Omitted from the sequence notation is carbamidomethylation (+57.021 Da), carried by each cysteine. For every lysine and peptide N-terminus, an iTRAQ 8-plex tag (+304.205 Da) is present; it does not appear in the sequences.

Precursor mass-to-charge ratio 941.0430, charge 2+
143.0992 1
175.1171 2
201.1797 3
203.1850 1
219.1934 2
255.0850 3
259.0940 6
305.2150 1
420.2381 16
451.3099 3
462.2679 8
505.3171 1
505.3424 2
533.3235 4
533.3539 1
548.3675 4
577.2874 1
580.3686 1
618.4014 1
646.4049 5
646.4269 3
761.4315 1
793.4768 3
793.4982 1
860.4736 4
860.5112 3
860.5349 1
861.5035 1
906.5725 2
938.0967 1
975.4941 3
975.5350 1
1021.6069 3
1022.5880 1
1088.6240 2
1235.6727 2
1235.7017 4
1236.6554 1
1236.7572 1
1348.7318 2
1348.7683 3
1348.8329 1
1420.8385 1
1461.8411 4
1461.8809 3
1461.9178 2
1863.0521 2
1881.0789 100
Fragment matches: 420.2381 is b1, 462.2679 is y4, 646.4049 is b3, 860.4736 is y8, 1461.8411 is y13, 533.3235 is b2, 1021.6069 is b6, 975.4941 is y9, 793.4768 is b4, 175.1171 is y1, 906.5725 is b5, 1348.7318 is y12, 1235.6727 is y11, 618.4014 is a3, 577.2874 is y5
Assignment: DLLFLDVALDSTVR
Posterior probability: 99%
Lower-ranked matches: none found
Modifications: only the fixed ones
Molecular formula: C78[13C]7H141N20[15N]O26
Mass error: +8.1 ppm
Bonds covered: 9 of 13
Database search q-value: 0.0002
Taxon: Arachis hypogaea
Observed mass: 1880.071 Da
Residues whose order the peaks leave open: V7-L9, S11-V13

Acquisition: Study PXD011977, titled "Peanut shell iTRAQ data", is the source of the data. The sample comes from Arachis hypogaea. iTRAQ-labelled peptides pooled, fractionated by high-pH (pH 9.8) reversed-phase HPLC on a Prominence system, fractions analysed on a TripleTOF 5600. Recorded for this sample: run type: fraction series; material: shell; extract: high-pH reversed-phase peptide fraction; itraq channels: mixed treatment conditions. Proteolysis was carried out with trypsin. Instrument for these spectra: TripleTOF 5600.